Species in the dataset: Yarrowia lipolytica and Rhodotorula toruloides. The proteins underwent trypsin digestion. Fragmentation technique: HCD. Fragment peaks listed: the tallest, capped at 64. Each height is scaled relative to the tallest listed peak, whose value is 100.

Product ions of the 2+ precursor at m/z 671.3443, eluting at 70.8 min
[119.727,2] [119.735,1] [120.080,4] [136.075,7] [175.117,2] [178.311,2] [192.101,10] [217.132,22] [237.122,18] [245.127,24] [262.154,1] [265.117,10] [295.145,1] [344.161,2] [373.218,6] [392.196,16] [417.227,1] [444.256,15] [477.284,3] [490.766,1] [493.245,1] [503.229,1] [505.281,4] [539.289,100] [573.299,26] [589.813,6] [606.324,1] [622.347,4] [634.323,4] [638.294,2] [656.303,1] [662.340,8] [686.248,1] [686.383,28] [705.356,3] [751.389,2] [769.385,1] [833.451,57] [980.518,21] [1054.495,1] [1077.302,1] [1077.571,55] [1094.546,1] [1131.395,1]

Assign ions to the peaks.
175.12 y1 +R
373.22 y3 +PT
444.26 y4 +A
573.30 y5 +E
686.38 y6 +I
833.45 y7 +F
417.23 y7^2
980.52 y8 +F
490.77 y8^2
1077.57 y9 +P
539.29 y9^2
589.81 y10^2 +T
265.12 b2 +YT
656.30 b5 +PFF
769.39 b6 +I
344.16 b3-H2O
638.29 b5-H2O
237.12 a2
662.34 precursor-H2O^2
217.13 int(PF-CO)
245.13 int(PF)
295.15 int(FF)
392.20 int(PFF)
493.25 int(TPFF)
505.28 int(PFFI)
634.32 int(PFFIE)
705.36 int(PFFIEA)
120.08 immonium F
136.08 immonium Y

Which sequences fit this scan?
YTPFFIEAPTR (prob. 99%)

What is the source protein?
Uncharacterized protein (AAT19DRAFT_15437, A0A2T0A790, Rhodotorula toruloides), residues 79 to 89 (shared; other genes: 3).

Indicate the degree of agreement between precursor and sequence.
Compared with the calculated m/z (671.3455), the error amounts to -1.8 ppm.

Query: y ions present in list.
y1, y3, y4, y5, y6, y7, y8, y9 and y10.

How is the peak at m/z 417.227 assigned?
Ion y7^2 is the peak at m/z 417.227: the last 7 residues (FIEAPTR), charge 2+.